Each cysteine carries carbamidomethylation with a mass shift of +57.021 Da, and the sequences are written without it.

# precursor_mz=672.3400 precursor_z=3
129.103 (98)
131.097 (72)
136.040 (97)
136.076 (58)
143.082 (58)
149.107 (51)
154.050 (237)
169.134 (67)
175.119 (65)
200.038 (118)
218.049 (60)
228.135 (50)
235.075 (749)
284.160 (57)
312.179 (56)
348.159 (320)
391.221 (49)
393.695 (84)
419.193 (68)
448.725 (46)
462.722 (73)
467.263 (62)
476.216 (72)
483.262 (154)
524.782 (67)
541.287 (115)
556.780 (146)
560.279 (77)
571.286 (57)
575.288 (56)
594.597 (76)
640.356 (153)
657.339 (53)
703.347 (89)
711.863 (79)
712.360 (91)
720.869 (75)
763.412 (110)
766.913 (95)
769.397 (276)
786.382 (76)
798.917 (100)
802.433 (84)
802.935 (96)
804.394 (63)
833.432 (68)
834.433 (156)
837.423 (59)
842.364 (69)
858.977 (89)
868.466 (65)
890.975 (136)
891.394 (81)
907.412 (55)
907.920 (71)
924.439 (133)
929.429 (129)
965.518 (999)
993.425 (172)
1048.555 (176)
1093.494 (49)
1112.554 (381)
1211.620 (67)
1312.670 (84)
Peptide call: SM(ox)IAGVQTVM(ox)PVEVTQHR
Match probability: 0.99
Monoisotopic mass: 2013.9976 Da
Matched intensity: 68%
Precursor neutral mass: 2013.998 Da
Order not shown by the fragments: S1-M2, T15-Q16
Matched peaks:
* 175.119 = y1
* 228.135 = VQ internal
* 235.075 = b2
* 284.160 = b3-CH4SO
* 312.179 = y2
* 348.159 = b3
* 419.193 = b4
* 476.216 = b5
* 483.262 = y8++
* 524.782 = y9-CH4SO++
* 541.287 = y4
* 556.780 = y9++
* 575.288 = b6
* 640.356 = y5
* 703.347 = b7
* 711.863 = y12-H2O++
* 712.360 = y12-NH3++
* 720.869 = y12++
* 766.913 = y14-CH4SO++
* 769.397 = y6
* 786.382 = b8-H2O
* 798.917 = y14++
* 802.433 = y15-CH4SO++
* 802.935 = y15-CH4SO++ isotope
* 804.394 = b8
* 834.433 = y15++
* 858.977 = y16-CH4SO++
* 868.466 = y7
* 890.975 = y16++
* 965.518 = y8
* 1048.555 = y9-CH4SO
* 1112.554 = y9
* 1211.620 = y10
* 1312.670 = y11

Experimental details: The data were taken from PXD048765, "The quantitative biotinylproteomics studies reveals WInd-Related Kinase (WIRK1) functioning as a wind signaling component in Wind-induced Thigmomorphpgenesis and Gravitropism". Taxonomy: Arabidopsis thaliana. Sample conditions: material: aerial parts; treatment: wind 4 m/s for 5 min; genotype: MKK1-TurboID transgenic. Instrument for these spectra: Orbitrap Fusion Lumos.